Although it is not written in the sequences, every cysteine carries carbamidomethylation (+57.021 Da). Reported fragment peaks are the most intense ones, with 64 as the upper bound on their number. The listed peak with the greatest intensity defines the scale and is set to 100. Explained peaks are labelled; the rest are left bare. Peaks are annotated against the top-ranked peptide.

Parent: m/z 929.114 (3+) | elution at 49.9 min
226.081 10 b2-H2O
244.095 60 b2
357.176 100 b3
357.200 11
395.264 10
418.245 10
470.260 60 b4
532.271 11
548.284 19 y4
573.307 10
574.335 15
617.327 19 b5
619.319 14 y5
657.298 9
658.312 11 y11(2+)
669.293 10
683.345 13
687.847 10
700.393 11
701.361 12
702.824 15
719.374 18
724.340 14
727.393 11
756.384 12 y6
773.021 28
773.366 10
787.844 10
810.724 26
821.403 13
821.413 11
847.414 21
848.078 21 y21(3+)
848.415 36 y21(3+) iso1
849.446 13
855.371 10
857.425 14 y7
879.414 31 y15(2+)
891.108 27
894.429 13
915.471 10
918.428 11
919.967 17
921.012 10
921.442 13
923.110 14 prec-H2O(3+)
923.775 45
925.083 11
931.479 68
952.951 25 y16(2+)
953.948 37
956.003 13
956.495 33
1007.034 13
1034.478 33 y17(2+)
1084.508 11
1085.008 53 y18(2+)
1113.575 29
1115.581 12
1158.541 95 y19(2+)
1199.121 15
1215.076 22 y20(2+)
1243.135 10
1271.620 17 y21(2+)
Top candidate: DQLLFTYFHFASSEELTHAMLER
Est. probability: 99%
Other possibilities: none
Mods: none
Elemental formula: C127H185N31O38S
Monoisotopic mass: 2784.3218 Da
Cleavages seen: 12 of 22
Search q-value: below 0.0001
Neutral mass: 2784.320 Da
Residues the ladder does not order: D1-Q2, H9-S12, S13-L16, M20-R23

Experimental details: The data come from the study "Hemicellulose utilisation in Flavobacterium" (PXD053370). The biological source of the sample is Flavobacterium sp. F52. Conditions of this sample: strain: DSM2064 (UW101); material: whole cells; medium: minimal A medium with xyloglucan. The sample was digested using trypsin. The spectra were recorded on Orbitrap Fusion.